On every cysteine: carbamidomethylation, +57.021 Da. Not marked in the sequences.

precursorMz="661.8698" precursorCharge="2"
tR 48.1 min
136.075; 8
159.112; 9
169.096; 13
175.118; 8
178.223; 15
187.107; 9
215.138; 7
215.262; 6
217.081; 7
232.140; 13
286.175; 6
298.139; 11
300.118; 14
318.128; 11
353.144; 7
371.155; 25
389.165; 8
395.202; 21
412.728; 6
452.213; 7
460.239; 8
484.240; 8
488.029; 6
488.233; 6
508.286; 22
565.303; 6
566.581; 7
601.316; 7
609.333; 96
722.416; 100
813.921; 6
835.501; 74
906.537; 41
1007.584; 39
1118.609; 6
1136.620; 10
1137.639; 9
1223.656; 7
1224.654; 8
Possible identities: {"VSETALLTLYGR": "very strong, 99%"}
Precursor error: +0.7 ppm
Explained intensity: 84%
Bonds covered: 11 of 11
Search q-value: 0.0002
Protein: O-methyltransferase Omt (omt, I7GBD4)
Protein positions: 19-30
Organism: Mycolicibacterium smegmatis
Observed mass: 1321.725 Da
Order not fixed by the main ion series: none
Peak assignments:
* 136.08 = immonium Y
* 159.11 = a2
* 169.10 = b2-H2O
* 175.12 = y1
* 187.11 = b2
* 215.14 = LT internal
* 217.08 = SE internal
* 232.14 = y2
* 286.18 = TAL internal
* 298.14 = b3-H2O
* 300.12 = SET-H2O internal
* 318.13 = SET internal
* 389.17 = SETA internal
* 395.20 = y3
* 460.24 = a5
* 488.23 = b5
* 508.29 = y4
* 601.32 = b6
* 609.33 = y5
* 722.42 = y6
* 835.50 = y7
* 906.54 = y8
* 1007.58 = y9
* 1118.61 = y10-H2O
* 1136.62 = y10
* 1223.66 = y11
* 1224.65 = y11+i

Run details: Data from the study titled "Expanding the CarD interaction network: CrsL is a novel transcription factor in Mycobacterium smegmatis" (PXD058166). The sample was sourced from Mycolicibacterium smegmatis. The sample: material: cells; genotype: wild type (untagged); time: stationary phase (24 h); medium: Middlebrook 7H9 with 0.2% glycerol and 0.05% Tween 80; extract: anti-FLAG immunoprecipitation eluate. The digesting enzyme was trypsin. Fragment spectra were generated by HCD and measured on Orbitrap Fusion Lumos.